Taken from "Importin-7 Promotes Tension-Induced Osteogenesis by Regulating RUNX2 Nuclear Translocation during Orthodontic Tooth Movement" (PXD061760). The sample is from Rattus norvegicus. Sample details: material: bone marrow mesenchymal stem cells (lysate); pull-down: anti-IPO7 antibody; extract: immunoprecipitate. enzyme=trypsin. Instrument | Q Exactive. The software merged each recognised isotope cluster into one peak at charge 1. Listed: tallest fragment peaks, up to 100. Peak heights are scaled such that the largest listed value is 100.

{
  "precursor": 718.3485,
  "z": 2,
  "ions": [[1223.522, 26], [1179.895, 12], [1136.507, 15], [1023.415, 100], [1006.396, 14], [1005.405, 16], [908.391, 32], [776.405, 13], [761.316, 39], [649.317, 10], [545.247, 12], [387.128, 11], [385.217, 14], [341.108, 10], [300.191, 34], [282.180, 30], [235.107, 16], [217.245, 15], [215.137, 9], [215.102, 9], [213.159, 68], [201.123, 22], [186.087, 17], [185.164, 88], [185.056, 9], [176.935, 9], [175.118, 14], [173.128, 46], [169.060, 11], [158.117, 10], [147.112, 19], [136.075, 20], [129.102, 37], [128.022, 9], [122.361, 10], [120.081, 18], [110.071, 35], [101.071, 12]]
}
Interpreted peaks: 147.112 (y1); 385.217 (y3); 545.247 (y4); 761.316 (y6); 908.391 (y7); 1023.415 (y8); 1136.507 (y9); 1223.522 (y10); 213.159 (b2); 300.191 (b3); 129.102 (y1-H2O); 1005.405 (y8-H2O); 1006.396 (y8-NH3); 282.180 (b3-H2O); 185.164 (a2); 173.128 (int(LS-CO)); 201.123 (int(LS)); 235.107 (int(FS)); 110.071 (immonium H); 120.081 (immonium F)
Best hit: VLSLN(+0.98)FSEC(+57.02)HTK
Chance of being right: 99%
Modified residues: deamidation on N5 and carbamidomethylation on C9 | Error: +0.8 ppm | Explained intensity: 76% | Taxon: Rattus norvegicus | Measured neutral mass: 1434.682 Da | Order not shown by the fragments: V1-L2, S7-E8, H10-T11